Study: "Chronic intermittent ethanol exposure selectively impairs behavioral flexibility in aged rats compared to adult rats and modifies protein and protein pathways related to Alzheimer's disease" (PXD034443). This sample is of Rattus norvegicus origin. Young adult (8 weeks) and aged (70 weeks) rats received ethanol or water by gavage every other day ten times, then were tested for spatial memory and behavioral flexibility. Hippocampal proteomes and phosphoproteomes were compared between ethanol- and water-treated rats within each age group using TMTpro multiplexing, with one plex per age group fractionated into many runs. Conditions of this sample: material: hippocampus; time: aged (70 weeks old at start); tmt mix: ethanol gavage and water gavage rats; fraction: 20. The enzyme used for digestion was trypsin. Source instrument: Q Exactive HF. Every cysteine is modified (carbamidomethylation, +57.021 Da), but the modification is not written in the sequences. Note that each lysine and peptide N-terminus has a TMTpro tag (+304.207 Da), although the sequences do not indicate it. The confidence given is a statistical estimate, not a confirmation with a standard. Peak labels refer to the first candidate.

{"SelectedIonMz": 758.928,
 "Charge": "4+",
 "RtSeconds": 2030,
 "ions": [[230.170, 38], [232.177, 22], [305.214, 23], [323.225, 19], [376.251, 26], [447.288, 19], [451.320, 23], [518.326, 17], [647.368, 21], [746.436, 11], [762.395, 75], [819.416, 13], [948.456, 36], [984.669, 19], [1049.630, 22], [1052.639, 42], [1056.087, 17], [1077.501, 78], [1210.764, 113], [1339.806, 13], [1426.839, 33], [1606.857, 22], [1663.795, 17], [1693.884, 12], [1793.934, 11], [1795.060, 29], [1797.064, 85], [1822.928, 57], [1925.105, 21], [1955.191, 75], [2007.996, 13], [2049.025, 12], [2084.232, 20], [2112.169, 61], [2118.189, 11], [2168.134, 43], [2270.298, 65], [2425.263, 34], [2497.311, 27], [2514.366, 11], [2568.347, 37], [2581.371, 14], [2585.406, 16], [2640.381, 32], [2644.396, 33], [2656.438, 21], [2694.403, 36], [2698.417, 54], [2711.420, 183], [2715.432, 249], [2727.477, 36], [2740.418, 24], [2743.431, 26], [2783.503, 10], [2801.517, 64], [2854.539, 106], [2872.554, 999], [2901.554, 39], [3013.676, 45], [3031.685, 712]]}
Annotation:
451.32 y1+
984.67 y3+
1210.76 y5+
1339.81 y6+
1426.84 y7+
376.25 b1+
447.29 b2+
518.33 b3+
647.37 b4+
762.40 b5+
819.42 b6+
948.46 b7+
1077.50 b8+
1606.86 b10+
1693.88 b11+
1822.93 b12+
2049.03 b14+
305.21 tag ion
Putative peptide: AAAEDGEEPKSEPETKK
Confidence: very high, 99%
Calculated mass: 3031.6820 Da | Intensity explained: 15% | Bond coverage: 13 of 16 | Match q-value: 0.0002 | Precursor neutral mass: 3031.683 Da | Residues whose order the peaks leave open: P9-K10, P13-E14, T15-K16